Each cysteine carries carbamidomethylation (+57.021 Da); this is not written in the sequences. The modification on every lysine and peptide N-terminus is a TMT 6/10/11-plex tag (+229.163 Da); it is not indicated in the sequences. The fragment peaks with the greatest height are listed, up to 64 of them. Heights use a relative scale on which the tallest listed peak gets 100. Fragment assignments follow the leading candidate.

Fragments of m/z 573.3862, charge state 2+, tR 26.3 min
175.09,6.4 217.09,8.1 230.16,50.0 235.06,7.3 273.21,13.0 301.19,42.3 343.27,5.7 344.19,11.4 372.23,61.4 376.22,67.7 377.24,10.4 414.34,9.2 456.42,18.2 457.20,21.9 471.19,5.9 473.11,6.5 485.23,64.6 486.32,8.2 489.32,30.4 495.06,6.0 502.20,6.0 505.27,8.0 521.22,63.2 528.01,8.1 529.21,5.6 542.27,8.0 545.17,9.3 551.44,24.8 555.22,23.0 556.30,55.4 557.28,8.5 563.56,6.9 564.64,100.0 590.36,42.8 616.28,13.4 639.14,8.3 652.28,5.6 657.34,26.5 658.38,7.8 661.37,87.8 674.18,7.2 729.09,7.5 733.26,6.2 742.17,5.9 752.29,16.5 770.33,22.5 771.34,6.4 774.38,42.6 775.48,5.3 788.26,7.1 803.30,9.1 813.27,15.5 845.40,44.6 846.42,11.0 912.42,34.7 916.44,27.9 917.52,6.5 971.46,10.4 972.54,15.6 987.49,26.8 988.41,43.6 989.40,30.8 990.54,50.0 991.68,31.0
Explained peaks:
376.22 y1 +K
489.32 y2 +I
590.36 y3 +T
661.37 y4 +A
774.38 y5 +I
845.40 y6 +A
301.19 b1 +A
372.23 b2 +A
485.23 b3 +I
556.30 b4 +A
657.34 b5 +T
770.33 b6 +I
471.19 y2-H2O
414.34 y6-H2O²⁺
273.21 a1
344.19 a2
457.20 a3
564.64 precursor-H2O²⁺
377.24 y1 13C
486.32 b3 13C
557.28 b4 13C
658.38 b5 13C
771.34 b6 13C
775.48 y5 13C
846.42 y6 13C
Hits:
1) AAIATIK [99%]
PTMs: only the fixed ones
Formula: C47[13C]8H98N10[15N]2O13
Calculated monoisotopic mass: 1144.7585 Da
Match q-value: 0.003
Measured neutral mass: 1144.758 Da
Specificity: one end was not made by the enzyme
Order not fixed by the main ion series: none

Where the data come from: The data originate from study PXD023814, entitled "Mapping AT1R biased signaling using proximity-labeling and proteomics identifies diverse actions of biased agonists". The sample was prepared from Homo sapiens. The study maps proteins near the angiotensin II type 1 receptor (AT1R) after stimulation with six ligands of different bias (full agonist, partial agonist, G protein-biased and beta-arrestin-biased agonists) at 90 s, 10 min and 60 min, using APEX peroxidase proximity labeling in receptor-overexpressing cells. Biotinylated proteins were enriched and quantified by multiplexed TMT proteomics, with four independent experiments per time point. Doxycycline-induced AT1R-APEX cells, biotin-phenol/H2O2 labeling, TCA precipitation, streptavidin enrichment, LysC/trypsin on-bead digestion, SL-TMT labeling and pooling, Sep-Pak C18; Orbitrap Fusion / Fusion Lumos LC-MS/MS. Conditions of this sample: material: cells (streptavidin-enriched proximity-labeled proteins); genotype: doxycycline-inducible AT1R-APEX overexpression; extract: biotin-streptavidin enrichment; method: TMT multiplexed labeling, Orbitrap. Digestion: trypsin. Fragmentation | CID. Fragment masses are of low resolution, good to about 0.5 m/z.